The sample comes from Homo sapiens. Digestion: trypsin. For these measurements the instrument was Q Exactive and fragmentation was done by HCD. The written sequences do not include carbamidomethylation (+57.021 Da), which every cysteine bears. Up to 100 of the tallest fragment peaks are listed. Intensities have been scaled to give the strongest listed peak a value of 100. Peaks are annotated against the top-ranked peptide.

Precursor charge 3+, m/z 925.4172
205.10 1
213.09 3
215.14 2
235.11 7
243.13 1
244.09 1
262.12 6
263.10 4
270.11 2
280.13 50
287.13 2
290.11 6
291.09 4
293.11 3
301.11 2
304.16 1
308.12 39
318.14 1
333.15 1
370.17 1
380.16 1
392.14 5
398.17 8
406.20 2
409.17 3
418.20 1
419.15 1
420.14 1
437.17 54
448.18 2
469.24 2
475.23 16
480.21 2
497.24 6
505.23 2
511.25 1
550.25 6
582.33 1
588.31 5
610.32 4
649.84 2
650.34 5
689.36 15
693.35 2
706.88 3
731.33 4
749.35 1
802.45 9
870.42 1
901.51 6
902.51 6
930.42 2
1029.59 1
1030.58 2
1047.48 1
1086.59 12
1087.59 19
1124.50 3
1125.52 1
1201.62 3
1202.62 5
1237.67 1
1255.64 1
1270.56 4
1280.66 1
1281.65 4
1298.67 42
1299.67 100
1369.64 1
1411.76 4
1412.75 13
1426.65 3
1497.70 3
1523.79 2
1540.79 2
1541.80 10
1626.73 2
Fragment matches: nothing assigned
Suggested sequence: no confident match